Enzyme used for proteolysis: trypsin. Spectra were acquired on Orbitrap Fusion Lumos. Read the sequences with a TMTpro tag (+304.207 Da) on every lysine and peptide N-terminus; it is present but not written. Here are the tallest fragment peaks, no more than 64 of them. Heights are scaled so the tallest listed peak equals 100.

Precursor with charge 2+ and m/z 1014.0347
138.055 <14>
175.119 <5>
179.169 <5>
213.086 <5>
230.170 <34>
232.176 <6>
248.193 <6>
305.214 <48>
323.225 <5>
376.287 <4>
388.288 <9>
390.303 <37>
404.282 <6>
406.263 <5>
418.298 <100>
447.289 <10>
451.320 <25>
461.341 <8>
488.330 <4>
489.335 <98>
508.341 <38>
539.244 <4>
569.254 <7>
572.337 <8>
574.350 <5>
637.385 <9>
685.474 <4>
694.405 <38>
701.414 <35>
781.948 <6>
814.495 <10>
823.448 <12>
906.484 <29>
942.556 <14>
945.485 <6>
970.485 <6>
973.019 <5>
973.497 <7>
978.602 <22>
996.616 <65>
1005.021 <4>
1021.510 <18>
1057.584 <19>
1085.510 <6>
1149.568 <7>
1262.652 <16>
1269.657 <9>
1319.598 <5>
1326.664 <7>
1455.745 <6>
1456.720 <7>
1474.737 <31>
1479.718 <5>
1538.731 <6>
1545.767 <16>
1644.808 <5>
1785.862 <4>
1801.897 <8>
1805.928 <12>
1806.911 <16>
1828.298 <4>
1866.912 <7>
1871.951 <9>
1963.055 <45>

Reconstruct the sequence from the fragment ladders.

The precursor ion (m/z 1014.0347, charge 2+) has a neutral mass of 2026.055 Da.

In the y series, reading runs from the C-terminus and begins at water plus a proton (19.018):
y1 451.320: +432.302 = K(+304.21)
y2 508.341: +57.021 = G
y3 637.385: +129.044 = E
y4 694.405: +57.020 = G
y5 823.448: +129.043 = E
y6 970.485: +147.037 = M(+15.99)
y7 1085.510: +115.025 = D
y9 1326.664: +241.154 = a gap, perhaps L/I + Q
y11 1538.731: +212.067 = a gap, perhaps D + P
What is left from the last y ion to MH+: 488.33 = a gap, perhaps A + L/I, after taking off the terminal +304.21

b series | from N-terminus | start H+ (1.007):
b1 418.298: +417.291 = L/I with the terminal +304.21
b2 489.335: +71.037 = A
b4 701.414: +212.079 = a gap, perhaps D + P
b5 814.495: +113.081 = L/I
b6 942.556: +128.061 = Q
b7 1057.584: +115.028 = D

Reading, N- to C-terminus: LA<gap 212.079>LQDM(ox)EGEGK (unresolved stretches are given as masses). Any L could be I.

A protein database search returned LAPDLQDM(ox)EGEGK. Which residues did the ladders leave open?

PD accounts for the 212.079 gap (calc. 212.080).
Whole peptide: calculated 2026.054 Da, measured 2026.055.

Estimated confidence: firm
Peaks accounted for: {"451.320": "y1", "508.341": "y2", "637.385": "y3", "694.405": "y4", "823.448": "y5", "970.485": "y6", "1085.510": "y7", "1326.664": "y9", "1538.731": "y11", "418.298": "b1", "489.335": "b2", "701.414": "b4", "814.495": "b5", "942.556": "b6", "1057.584": "b7", "906.484": "y6-CH4SO", "1021.510": "y7-CH4SO", "1149.568": "y8-CH4SO", "1262.652": "y9-CH4SO", "1474.737": "y11-CH4SO", "1545.767": "y12-CH4SO", "1269.657": "b9-CH4SO", "390.303": "a1", "461.341": "a2", "1005.021": "parent-H2O 2+", "213.086": "int(PD)", "569.254": "int(PDLQD)", "305.214": "whole tag"}